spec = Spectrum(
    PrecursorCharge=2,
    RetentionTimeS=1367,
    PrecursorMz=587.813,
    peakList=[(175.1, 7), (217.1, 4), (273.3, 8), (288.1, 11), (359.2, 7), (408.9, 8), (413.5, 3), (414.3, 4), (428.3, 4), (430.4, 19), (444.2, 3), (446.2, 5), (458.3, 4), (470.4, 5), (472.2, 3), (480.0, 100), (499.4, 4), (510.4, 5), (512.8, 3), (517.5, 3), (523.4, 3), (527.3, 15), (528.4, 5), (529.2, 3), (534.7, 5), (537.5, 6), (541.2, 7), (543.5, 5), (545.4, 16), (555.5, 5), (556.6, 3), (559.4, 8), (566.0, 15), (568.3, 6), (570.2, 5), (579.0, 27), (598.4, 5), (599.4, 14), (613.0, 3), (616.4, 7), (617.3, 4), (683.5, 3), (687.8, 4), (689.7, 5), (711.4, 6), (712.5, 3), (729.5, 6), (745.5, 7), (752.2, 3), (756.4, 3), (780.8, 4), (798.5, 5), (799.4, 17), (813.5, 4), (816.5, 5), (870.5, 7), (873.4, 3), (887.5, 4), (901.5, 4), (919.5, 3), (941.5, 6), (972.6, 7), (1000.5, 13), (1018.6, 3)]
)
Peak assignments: {"175.1": "y(1)", "217.1": "b(2)", "288.1": "b(3)", "359.2": "b(4)", "408.9": "y(7)++", "428.3": "b(5)-H2O", "430.4": "y(3)", "446.2": "b(5)", "480.0": "y(9)++", "527.3": "y(4)-H2O", "541.2": "b(6)-H2O", "545.4": "y(4)", "559.4": "b(6)", "579.0": "prec-H2O++", "598.4": "y(5)-H2O", "599.4": "y(5)-NH3", "616.4": "y(5)", "711.4": "y(6)-H2O", "729.5": "y(6)", "745.5": "b(8)", "798.5": "y(7)-H2O", "799.4": "y(7)-NH3", "816.5": "y(7)", "870.5": "y(8)-NH3", "887.5": "y(8)", "901.5": "b(9)", "972.6": "a(10)", "1000.5": "b(10)"}
Putative peptide: TDAASLADRVR
Estimated confidence: 99%
Monoisotopic mass: 1173.6102 Da | Backbone bonds with an ion: 9 of 10 | Neutral mass: 1173.611 Da

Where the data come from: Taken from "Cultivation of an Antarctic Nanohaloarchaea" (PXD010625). Sample conditions: run type: fraction series; organism: Candidatus Nanohaloarchaeum antarcticus with Halorubrum lacusprofundi (enrichment co-culture); material: cells (whole cell protein extract); extract: SDS-PAGE gel slice, in-gel trypsin digest; fraction: gel slice below 52 kDa. Cleaved with trypsin. Recorded on Orbitrap Fusion Lumos. The fragment scans are low resolution (about ±0.5 m/z).